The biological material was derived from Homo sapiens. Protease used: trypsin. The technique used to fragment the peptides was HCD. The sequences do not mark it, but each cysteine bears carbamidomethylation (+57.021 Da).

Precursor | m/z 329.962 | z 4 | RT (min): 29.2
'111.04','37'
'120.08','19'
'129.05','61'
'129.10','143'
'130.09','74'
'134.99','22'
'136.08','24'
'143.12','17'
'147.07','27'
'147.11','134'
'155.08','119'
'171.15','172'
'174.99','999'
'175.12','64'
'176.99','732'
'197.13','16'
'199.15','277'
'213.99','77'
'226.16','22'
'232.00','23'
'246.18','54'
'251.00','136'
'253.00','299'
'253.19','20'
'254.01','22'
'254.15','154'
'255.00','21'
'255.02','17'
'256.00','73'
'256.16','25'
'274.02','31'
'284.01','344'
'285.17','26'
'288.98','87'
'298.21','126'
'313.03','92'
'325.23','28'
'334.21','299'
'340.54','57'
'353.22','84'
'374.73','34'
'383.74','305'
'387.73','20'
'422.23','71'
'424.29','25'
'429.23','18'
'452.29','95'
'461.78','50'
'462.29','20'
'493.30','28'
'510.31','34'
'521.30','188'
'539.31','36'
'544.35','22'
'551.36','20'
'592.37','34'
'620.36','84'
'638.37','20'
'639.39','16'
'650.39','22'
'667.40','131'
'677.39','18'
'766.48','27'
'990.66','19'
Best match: VVVPGVVGARHVK (0.99)
PTMs: none; Calculated monoisotopic mass: 1315.8088 Da; Share of listed intensity explained: 36%; Bond coverage: 7 of 12; Protein match: Sulfite oxidase, mitochondrial (SUOX, P51687); Protein positions: 367-379; Protein's organism: Homo sapiens; Stretches of unproven order: P4-G5, G8-H11
Interpreted peaks:
m/z 129.10: y1-H2O
m/z 130.09: y1-NH3
m/z 147.11: y1
m/z 171.15: a2
m/z 199.15: b2
m/z 246.18: y2
m/z 254.15: int VPG
m/z 256.16: y7+++
m/z 285.17: int GAR
m/z 298.21: b3
m/z 334.21: y6++
m/z 340.54: y10+++
m/z 353.22: int VVPG
m/z 383.74: y7++
m/z 422.23: int GARH
m/z 424.29: a5
m/z 452.29: b5
m/z 510.31: y10++
m/z 551.36: b6
m/z 667.40: y6
m/z 766.48: y7